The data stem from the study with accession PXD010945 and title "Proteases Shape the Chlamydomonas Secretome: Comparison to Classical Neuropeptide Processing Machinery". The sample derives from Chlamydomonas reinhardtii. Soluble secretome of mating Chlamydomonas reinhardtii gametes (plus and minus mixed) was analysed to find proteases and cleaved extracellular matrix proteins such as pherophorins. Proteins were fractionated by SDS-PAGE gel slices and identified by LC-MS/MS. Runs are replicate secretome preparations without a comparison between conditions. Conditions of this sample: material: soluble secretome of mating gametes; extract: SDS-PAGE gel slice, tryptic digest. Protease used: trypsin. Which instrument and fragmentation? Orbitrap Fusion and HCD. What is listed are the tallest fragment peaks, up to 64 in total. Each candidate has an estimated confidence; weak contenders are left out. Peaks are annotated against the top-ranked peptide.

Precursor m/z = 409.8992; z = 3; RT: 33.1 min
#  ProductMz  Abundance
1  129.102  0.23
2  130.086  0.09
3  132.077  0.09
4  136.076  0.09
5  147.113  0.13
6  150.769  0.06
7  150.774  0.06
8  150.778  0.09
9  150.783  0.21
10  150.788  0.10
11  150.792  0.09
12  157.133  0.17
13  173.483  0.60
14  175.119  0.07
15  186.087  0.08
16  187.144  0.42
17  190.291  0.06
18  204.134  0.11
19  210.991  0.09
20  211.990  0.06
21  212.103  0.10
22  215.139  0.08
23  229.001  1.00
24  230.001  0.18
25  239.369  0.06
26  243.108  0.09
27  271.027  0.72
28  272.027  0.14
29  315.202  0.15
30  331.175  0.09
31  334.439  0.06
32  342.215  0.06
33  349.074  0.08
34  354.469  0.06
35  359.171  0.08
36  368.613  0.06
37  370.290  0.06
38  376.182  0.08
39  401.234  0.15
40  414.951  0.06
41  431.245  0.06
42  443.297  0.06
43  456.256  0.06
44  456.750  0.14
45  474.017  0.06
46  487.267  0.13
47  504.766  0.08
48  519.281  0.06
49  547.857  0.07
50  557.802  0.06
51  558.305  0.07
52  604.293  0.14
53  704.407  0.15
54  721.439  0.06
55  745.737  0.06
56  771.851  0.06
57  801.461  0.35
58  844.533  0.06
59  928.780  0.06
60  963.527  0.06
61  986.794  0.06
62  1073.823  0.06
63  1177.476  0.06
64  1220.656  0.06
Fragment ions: 147.113 is y1+ +K | 315.202 is y3+ +PA | 443.297 is y4+ +K | 704.407 is y7+ +GGF | 801.461 is y8+ +P | 401.234 is y8++ | 557.802 is y11++ +ANQ | 129.102 is y1-H2O+ | 130.086 is y1-NH3+ | 456.750 is y9-NH3++ | 157.133 is a2+ | 558.305 is y11++ isotope
Interpretation: LANQPGGFKPAK (99%)
Modifications: none | Elemental formula: C56H90N16O15 | Monoisotopic mass: 1226.6772 Da | Precursor error: -1.1 ppm | Matched intensity: 21% | Cleavages seen: 6 of 11 | Species: Chlamydomonas reinhardtii | Precursor neutral mass: 1226.676 Da